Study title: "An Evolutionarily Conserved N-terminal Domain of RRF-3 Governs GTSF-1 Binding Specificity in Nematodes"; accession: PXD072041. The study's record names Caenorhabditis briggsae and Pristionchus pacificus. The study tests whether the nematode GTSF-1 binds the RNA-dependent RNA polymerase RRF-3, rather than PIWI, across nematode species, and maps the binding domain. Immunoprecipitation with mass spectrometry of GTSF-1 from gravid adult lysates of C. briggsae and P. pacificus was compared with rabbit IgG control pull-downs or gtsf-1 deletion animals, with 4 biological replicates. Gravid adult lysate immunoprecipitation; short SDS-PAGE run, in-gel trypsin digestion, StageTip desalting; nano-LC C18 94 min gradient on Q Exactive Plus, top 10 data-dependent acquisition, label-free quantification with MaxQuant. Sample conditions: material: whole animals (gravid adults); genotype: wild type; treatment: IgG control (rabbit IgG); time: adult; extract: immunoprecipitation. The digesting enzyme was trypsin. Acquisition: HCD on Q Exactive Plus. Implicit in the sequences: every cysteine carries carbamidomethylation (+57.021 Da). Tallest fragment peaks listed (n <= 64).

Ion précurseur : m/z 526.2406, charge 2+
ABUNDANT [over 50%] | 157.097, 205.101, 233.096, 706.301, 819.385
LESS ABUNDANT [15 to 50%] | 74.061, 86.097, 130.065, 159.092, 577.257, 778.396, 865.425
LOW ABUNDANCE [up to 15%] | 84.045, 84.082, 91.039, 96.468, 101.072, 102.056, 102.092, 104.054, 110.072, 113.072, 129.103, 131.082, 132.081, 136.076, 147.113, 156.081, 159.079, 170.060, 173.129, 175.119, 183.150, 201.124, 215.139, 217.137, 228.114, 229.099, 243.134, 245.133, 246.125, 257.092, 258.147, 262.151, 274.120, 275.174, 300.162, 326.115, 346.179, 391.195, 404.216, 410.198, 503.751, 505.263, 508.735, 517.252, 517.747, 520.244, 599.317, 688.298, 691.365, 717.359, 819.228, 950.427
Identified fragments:
175.119: y1 +R
262.151: y2 +S
391.195: y3 +E
577.257: y5 +GE
706.301: y6 +E
819.385: y7 +L
410.198: y7++
950.427: y8 +M
233.096: b2 +TM
346.179: b3 +L
688.298: y6-H2O
74.061: a1
205.101: a2
215.139: internal LE-CO
217.137: internal ML-CO
243.134: internal LE
245.133: internal ML
84.045: immonium E-H2O
86.097: immonium L/I
102.056: immonium E
104.054: immonium M
Interpretation: TMLEGEESR (0.99)
Molecular formula: C41H70N12O18S; Calculated mass: 1050.4652 Da; Precursor error: +1.4 ppm; Cleavages seen: 7 of 8; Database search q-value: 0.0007; Species: Pristionchus pacificus; Observed mass: 1050.467 Da